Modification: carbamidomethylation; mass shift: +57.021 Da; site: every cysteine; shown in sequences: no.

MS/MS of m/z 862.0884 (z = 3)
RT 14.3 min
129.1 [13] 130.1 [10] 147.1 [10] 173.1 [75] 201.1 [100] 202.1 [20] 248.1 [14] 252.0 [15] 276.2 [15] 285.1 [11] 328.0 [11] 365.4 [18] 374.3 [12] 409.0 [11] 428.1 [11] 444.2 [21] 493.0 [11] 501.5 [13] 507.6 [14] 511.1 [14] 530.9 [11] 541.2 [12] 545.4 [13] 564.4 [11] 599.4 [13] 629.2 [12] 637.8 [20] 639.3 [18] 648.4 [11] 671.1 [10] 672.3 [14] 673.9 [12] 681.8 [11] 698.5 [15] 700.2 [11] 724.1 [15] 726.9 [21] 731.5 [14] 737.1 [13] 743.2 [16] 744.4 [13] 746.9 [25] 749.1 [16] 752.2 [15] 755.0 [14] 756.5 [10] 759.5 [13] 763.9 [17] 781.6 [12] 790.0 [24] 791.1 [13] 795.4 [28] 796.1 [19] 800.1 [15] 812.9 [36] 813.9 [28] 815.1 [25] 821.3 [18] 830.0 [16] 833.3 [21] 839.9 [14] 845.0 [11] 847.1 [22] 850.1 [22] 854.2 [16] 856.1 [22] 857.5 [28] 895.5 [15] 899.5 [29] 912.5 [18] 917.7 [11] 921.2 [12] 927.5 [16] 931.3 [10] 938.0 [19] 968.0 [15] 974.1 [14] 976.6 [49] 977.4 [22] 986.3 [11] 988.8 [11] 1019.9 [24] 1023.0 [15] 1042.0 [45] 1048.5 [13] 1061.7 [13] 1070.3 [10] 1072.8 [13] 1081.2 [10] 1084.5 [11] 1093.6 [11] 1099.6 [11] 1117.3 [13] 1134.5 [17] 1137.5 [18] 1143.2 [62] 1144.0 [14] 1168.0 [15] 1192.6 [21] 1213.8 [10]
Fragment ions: y_1 +K 147.1 | y_3 +QV 374.3 | y_4 +H 511.1 | y_5 +Q 639.3 | y_8 +NSH 977.4 | y_14++ 857.5 | y_17++ +IQQ 1042.0 | y_18++ +D 1099.6 | y_19++ +S 1143.2 | y_20++ +V 1192.6 | b_2 +SL 201.1 | y_16-H2O++ 976.6 | a_2 173.1
Top hit: SLVSDIQQNHNEELNSHQHQVK, 99%
Mods: none | Chemical formula: C107H170N36O39 | Share of listed intensity explained: 26% | Protein: GIGYF family protein Gyf (Gyf, Q7KQM6) | Organism: Drosophila melanogaster | Measured neutral mass: 2583.243 Da | Order taken from the database: S1-L2, I6-Q8, N9-L14, N15-H17, Q20-V21

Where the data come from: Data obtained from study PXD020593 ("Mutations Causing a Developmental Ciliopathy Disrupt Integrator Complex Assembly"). Species in the dataset: Drosophila melanogaster and Homo sapiens. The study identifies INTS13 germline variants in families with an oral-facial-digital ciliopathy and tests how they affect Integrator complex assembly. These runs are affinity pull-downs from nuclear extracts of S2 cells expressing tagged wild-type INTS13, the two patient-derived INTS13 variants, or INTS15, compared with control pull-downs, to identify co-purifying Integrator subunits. Nuclear extracts, anti-FLAG agarose immunoprecipitation, S-Trap digestion with trypsin; nanoLC-MS/MS on C18 PepMap column, Orbitrap Fusion, positive mode top-speed DDA with ion-trap CID MS/MS, label free. Proteins were digested with trypsin. Instrument = Orbitrap Fusion. MS2 resolution: low (0.5 m/z tolerance).